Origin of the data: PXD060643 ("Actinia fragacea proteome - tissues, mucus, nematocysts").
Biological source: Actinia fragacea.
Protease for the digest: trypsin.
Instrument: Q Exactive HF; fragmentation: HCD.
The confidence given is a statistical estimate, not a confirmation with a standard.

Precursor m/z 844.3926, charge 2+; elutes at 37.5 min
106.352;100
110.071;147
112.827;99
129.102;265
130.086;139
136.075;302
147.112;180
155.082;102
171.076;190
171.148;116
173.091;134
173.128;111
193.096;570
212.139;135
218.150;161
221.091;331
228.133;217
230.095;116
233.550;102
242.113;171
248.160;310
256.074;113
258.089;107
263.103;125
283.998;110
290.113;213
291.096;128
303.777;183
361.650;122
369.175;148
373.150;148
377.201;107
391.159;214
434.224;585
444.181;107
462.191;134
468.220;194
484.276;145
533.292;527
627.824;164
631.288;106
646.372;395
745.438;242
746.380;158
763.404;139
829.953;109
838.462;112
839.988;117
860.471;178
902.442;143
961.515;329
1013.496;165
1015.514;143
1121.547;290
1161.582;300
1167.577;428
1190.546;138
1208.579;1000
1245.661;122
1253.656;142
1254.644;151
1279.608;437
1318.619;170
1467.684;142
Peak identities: [(147.112, "y1"), (248.160, "y2"), (377.201, "y3"), (434.224, "y4"), (533.292, "y5"), (646.372, "y6"), (745.438, "y7"), (860.471, "y8"), (961.515, "y9"), (1121.547, "y10"), (1208.579, "y11"), (1279.608, "y12"), (1467.684, "y14"), (221.091, "b2"), (129.102, "y1-H2O"), (130.086, "y1-NH3"), (290.113, "b3-H2O"), (391.159, "b4-H2O"), (462.191, "b5-H2O"), (193.096, "a2"), (155.082, "internal TA-H2O"), (173.091, "internal TA"), (136.075, "imm(Y)")]
Shortlist:
#1 GYSTASC[Carbamidomethyl]TDVLVGETK - 99%
Elemental formula: C70H114N18O28S; Calculated mass: 1686.7771 Da; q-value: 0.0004; Protein match: Protein FAM151A-like (LOC116290934, A0A6P8HDZ8)